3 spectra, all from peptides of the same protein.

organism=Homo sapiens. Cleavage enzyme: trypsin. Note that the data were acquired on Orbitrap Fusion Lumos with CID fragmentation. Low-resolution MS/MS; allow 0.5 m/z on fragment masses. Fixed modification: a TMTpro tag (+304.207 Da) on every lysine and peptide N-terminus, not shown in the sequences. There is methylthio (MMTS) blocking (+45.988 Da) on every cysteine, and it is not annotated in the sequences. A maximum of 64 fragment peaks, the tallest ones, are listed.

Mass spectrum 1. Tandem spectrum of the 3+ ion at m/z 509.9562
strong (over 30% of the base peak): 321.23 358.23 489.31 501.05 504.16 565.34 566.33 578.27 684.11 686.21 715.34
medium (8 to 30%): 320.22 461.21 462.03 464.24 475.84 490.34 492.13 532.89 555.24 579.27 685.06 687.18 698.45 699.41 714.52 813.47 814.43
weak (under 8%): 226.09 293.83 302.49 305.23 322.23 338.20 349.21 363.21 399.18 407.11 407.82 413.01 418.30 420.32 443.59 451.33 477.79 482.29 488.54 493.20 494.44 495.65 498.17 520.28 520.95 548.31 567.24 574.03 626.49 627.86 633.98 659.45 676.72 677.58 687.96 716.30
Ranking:
- LAPQVHNTTSR [99%]
Peaks accounted for: y3 (363.21), y4 (464.24), y5 (578.27), y6 (715.34), y6++ (358.23), y9++ (520.28), b1 (418.30), b2 (489.31), b4 (714.52), b5 (813.47), b6++ (475.84), b7++ (532.89), b9++ (633.98), precursor-H2O+++ (504.16), b2 M+1 (490.34), y5 M+1 (579.27), y6 M+1 (716.30)

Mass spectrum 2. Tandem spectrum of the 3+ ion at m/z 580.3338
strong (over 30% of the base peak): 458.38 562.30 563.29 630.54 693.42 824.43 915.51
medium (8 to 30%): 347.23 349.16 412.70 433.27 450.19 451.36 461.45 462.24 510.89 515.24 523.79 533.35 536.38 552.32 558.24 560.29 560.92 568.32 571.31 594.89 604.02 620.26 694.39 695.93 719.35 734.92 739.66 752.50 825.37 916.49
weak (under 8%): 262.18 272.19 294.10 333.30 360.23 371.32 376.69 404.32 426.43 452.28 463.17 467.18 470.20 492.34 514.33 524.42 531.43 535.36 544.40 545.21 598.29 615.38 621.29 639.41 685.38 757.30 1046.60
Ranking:
- QFIMPVVSAISSR [99%]
Peaks accounted for: y2 (262.18), y3 (349.16), y4 (462.24), y5 (533.35), y6 (620.26), y7 (719.35), y7++ (360.23), y9 (915.51), y9++ (458.38), y10 (1046.60), y10++ (523.79), b1 (433.27), b3 (693.42), b3++ (347.23), b4 (824.43), b6++ (510.89), b7++ (560.29), b8++ (604.02), b9++ (639.41), b10++ (695.93), b11++ (739.66), y11-H2O++ (571.31), b2-H2O (562.30), b8-H2O++ (594.89), b9-H2O++ (630.54), a2 (552.32), y4 M+1 (463.17), y6 M+1 (621.29), b3 M+1 (694.39), b4 M+1 (825.37), y9 M+1 (916.49)

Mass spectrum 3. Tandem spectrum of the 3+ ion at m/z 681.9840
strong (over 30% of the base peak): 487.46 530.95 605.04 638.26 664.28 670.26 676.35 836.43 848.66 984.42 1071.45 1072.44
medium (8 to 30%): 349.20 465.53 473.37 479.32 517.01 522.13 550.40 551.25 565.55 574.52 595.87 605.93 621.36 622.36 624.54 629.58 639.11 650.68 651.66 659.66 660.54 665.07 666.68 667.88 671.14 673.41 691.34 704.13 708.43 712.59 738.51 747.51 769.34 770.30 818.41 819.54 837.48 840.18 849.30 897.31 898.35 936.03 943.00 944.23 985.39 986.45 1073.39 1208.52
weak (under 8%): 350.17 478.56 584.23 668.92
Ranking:
- SSAASQHSSQMSSDSSR [99%]
Peaks accounted for: y3 (349.20), y5 (551.25), y6 (638.26), y7 (769.34), y8 (897.31), y9 (984.42), y10 (1071.45), y11 (1208.52), y11++ (605.04), y13++ (712.59), b2 (479.32), b3 (550.40), b4 (621.36), b5 (708.43), b6 (836.43), b7++ (487.46), b8++ (530.95), b9++ (574.52), b11++ (704.13), b12++ (747.51), b14++ (848.66), b12-H2O++ (738.51), precursor-H2O+++ (676.35), y3 M+1 (350.17), b4 M+1 (622.36), y6 M+1 (639.11), y7 M+1 (770.30), b6 M+1 (837.48), y8 M+1 (898.35), y9 M+1 (985.39), y10 M+1 (1072.44)

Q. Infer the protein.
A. Histone-lysine N-methyltransferase 2A (KMT2A, Q03164).